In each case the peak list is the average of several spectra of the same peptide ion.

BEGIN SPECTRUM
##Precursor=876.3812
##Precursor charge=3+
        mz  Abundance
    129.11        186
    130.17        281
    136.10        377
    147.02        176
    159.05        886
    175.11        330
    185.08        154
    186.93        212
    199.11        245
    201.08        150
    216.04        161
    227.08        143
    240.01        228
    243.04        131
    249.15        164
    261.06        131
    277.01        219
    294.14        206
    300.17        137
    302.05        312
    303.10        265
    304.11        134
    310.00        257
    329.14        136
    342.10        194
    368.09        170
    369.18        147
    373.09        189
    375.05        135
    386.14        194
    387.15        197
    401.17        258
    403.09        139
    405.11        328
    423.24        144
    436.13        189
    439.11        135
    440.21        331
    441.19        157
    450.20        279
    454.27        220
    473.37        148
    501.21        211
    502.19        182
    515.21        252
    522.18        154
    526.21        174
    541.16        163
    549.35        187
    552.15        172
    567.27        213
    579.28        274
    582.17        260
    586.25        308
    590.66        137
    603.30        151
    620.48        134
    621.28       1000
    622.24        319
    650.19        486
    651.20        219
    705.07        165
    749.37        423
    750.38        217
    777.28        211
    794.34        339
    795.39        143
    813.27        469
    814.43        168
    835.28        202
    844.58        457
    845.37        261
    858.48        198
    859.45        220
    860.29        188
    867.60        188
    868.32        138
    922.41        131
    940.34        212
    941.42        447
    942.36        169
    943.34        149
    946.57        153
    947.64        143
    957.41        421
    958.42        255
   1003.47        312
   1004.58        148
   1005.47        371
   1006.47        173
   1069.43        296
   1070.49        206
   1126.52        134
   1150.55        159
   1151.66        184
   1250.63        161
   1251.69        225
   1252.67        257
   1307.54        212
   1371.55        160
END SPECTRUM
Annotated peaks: y1 175.11; y3 450.20; y4 579.28; y5 650.19; y6 813.27; y7 941.42; y8 1069.43; y11 1371.55; b2 277.01; b3 405.11; b4 552.15; b6 794.34; b7 957.41; b3-H2O 387.15; b6-NH3 777.28; b7-NH3 940.34; a2 249.15; immonium Y 136.10; immonium W 159.05; y5 isotope 651.20; b6 isotope 795.39; y6 isotope 814.43; y7 isotope 942.36; b7 isotope 958.42; y8 isotope 1070.49
Sequence: M(+15.99)EQFNQYWISSQQQYAEM(+15.99)QR
ID confidence: very high, 99%
Elemental formula: C113H163N31O38S2; Monoisotopic mass: 2626.1217 Da; Explained intensity: 32%; Backbone bonds with an ion: 13 of 19

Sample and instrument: Origin (species): Zea mays. Spectra were acquired by HCD fragmentation. MS2 resolution: low (0.5 m/z tolerance).